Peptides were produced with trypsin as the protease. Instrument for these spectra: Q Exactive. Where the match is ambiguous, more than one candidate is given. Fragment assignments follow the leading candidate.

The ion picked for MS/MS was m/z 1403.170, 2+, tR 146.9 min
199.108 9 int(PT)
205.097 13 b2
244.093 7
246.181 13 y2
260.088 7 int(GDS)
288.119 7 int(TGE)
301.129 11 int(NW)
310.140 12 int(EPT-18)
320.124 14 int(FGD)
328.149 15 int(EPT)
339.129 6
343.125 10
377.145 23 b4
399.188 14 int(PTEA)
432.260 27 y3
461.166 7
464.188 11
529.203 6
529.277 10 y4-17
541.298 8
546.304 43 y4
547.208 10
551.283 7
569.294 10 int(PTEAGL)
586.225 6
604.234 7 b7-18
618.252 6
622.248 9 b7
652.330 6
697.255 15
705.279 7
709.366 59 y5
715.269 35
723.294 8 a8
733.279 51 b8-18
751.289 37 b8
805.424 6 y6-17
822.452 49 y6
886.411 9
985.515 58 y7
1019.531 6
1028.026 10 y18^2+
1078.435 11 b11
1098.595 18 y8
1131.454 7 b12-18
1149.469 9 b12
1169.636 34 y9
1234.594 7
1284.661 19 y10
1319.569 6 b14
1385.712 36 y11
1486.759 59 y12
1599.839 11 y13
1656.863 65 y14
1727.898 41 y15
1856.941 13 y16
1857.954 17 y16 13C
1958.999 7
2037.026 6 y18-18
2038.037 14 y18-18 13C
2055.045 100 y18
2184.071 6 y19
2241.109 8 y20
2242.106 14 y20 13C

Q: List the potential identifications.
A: GFGDSTGEPTEAGLTTDALYLYNWVK
Probability: 99%

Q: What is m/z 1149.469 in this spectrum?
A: m/z: 1149.469 | Ion: b12 | Description: the first 12 residues (GFGDSTGEPTEA), charge 1+

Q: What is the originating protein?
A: Si:ch211-117n7.6 (si:ch211-117n7.7, A0A8C4EJQ0), residues 166 to 191.

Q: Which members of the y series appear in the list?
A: y2, y3, y4, y5, y6, y7, y8, y9, y10, y11, y12, y13, y14, y15, y16, y18, y19 and y20.

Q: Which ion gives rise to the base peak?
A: The peak at m/z 2055.045 comes from y18, that is, the last 18 residues (PTEAGLTTDALYLYNWVK), charge 1+.